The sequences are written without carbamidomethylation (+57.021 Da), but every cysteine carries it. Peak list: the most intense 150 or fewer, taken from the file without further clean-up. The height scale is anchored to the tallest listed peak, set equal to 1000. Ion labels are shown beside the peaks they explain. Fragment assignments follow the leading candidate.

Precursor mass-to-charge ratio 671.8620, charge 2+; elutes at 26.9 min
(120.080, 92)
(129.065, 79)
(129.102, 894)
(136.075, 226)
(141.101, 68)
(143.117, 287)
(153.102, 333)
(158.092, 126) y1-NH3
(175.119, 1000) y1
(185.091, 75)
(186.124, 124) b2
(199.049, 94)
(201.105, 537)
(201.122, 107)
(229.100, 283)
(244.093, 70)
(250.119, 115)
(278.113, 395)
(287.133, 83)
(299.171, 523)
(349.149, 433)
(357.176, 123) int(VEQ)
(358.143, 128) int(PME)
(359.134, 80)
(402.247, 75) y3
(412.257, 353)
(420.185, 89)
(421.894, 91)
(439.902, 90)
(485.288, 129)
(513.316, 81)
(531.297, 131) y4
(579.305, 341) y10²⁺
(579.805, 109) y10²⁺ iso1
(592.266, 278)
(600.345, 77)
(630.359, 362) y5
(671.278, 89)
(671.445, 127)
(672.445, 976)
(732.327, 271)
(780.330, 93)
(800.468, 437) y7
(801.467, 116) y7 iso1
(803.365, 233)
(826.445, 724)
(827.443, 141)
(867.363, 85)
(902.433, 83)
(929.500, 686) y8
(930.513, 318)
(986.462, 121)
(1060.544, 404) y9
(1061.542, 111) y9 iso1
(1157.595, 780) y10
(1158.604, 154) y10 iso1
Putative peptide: GKPMEGIVEQVR - 99%
Formula: C57H99N17O18S
Calculated monoisotopic mass: 1341.7075 Da
Share of listed intensity explained: 36%
Bonds covered: 8 of 11
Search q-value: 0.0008
Measured neutral mass: 1341.709 Da

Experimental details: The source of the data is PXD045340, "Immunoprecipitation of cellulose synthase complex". Material from Arabidopsis thaliana was analysed. The study looks for proteins that interact with the cellulose synthase complex in Arabidopsis. It uses GFP-Trap co-immunoprecipitation from seedlings expressing YFP-CESA6 as bait, with a plasma membrane marker, LTi6b-GFP, as the control, followed by LC-MS/MS. The sample: material: seedlings; genotype: expressing LTi6b-GFP; treatment: control bait LTi6b-GFP; time: 10 days old; extract: GFP-Trap immunoprecipitation, on-bead trypsin digest. Digest: trypsin. These are HCD spectra acquired on Q Exactive.